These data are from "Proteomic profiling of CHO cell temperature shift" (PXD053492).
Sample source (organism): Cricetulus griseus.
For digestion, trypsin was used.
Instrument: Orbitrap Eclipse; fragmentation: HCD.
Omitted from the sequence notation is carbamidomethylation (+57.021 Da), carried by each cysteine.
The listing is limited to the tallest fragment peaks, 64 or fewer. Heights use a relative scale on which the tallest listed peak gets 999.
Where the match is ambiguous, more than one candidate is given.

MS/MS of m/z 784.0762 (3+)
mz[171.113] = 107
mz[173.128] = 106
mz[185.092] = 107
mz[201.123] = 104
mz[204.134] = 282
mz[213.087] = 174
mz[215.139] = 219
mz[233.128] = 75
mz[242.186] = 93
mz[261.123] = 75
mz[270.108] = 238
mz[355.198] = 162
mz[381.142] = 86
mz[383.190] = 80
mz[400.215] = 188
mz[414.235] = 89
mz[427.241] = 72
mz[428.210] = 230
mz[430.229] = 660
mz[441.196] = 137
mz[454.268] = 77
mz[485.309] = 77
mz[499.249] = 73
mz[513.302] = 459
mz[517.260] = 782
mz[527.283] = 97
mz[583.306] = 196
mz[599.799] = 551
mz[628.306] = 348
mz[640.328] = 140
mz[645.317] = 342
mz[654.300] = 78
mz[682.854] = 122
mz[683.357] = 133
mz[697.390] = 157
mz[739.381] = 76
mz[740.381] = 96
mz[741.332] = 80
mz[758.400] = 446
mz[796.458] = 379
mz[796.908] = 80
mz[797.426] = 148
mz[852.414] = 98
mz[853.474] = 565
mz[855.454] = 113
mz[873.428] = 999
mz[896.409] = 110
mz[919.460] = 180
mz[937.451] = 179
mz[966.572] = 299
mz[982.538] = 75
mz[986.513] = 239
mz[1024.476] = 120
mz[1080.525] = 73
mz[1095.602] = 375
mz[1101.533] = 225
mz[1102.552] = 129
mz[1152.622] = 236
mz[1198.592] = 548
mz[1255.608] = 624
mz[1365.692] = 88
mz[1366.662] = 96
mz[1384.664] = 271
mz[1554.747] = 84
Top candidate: IKGDVPSVGLEGPDIDLQSPEGK - 99%
Formula: C102H168N26O37
Precursor mass error: +0.2 ppm
Cleavages seen: 18 of 22
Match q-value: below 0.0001
Order not shown by the fragments: I1-K2, G3-D4, P6-S7, P20-E21
Explained peaks:
mz[171.113] = 107 = int(GL)
mz[173.128] = 106 = n/a
mz[185.092] = 107 = int(PS)
mz[201.123] = 104 = n/a
mz[204.134] = 282 = y2
mz[213.087] = 174 = int(PD)
mz[215.139] = 219 = n/a
mz[233.128] = 75 = n/a
mz[242.186] = 93 = b2
mz[261.123] = 75 = n/a
mz[270.108] = 238 = int(GPD)
mz[355.198] = 162 = n/a
mz[381.142] = 86 = n/a
mz[383.190] = 80 = int(GPDI)
mz[400.215] = 188 = int(KGDV)
mz[414.235] = 89 = b4
mz[427.241] = 72 = b9++
mz[428.210] = 230 = y8-H2O++
mz[430.229] = 660 = y4
mz[441.196] = 137 = int(PDID)
mz[454.268] = 77 = int(PSVGL)
mz[485.309] = 77 = a5
mz[499.249] = 73 = y5-H2O
mz[513.302] = 459 = b5
mz[517.260] = 782 = y5
mz[527.283] = 97 = n/a
mz[583.306] = 196 = int(PSVGLE)
mz[599.799] = 551 = y11++
mz[628.306] = 348 = y12++
mz[640.328] = 140 = n/a
mz[645.317] = 342 = y6
mz[654.300] = 78 = n/a
mz[682.854] = 122 = b14++
mz[683.357] = 133 = b14++ M+1
mz[697.390] = 157 = b7
mz[739.381] = 76 = n/a
mz[740.381] = 96 = n/a
mz[741.332] = 80 = n/a
mz[758.400] = 446 = y7
mz[796.458] = 379 = b8
mz[796.908] = 80 = b16++
mz[797.426] = 148 = n/a
mz[852.414] = 98 = n/a
mz[853.474] = 565 = b9
mz[855.454] = 113 = n/a
mz[873.428] = 999 = y8
mz[896.409] = 110 = n/a
mz[919.460] = 180 = y18++
mz[937.451] = 179 = n/a
mz[966.572] = 299 = n/a
mz[982.538] = 75 = n/a
mz[986.513] = 239 = y9
mz[1024.476] = 120 = n/a
mz[1080.525] = 73 = n/a
mz[1095.602] = 375 = b11
mz[1101.533] = 225 = y10
mz[1102.552] = 129 = b22++
mz[1152.622] = 236 = b12
mz[1198.592] = 548 = y11
mz[1255.608] = 624 = y12
mz[1365.692] = 88 = n/a
mz[1366.662] = 96 = n/a
mz[1384.664] = 271 = y13
mz[1554.747] = 84 = y15